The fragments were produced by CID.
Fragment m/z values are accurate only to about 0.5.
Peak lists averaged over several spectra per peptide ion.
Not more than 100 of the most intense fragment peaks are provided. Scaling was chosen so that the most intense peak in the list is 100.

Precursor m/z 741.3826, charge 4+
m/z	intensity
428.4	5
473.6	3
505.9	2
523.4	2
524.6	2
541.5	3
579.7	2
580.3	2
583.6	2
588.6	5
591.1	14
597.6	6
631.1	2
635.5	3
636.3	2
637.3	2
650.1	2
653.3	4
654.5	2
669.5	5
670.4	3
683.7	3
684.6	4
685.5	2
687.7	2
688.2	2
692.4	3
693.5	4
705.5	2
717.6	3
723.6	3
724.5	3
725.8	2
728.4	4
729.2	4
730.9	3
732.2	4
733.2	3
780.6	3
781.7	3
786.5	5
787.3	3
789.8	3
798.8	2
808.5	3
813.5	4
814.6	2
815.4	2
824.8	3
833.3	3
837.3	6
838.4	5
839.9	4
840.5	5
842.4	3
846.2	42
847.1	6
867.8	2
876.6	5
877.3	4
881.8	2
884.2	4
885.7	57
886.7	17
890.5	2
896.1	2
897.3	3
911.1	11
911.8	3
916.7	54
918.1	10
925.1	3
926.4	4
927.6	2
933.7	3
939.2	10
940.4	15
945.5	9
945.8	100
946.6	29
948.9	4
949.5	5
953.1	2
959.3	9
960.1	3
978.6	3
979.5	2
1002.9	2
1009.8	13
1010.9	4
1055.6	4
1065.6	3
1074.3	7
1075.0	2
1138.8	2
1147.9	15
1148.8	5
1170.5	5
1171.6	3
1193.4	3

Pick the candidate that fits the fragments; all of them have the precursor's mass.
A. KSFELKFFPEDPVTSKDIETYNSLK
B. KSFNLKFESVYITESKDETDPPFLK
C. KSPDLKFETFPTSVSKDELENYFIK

Which one? C, KSPDLKFETFPTSVSKDELENYFIK. b and y ion matches: 14 for A, 9 for B and 35 for C.

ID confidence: 99%
Matched peaks: [(428.4, "b4"), (591.1, "y15^3"), (669.5, "b6"), (670.4, "b6 isotope"), (813.5, "y6"), (814.6, "y6 isotope"), (846.2, "y21^3"), (885.7, "y15^2"), (916.7, "y23^3"), (945.5, "b8"), (959.3, "y16^2"), (1009.8, "y17^2"), (1055.6, "y8"), (1147.9, "y19^2")]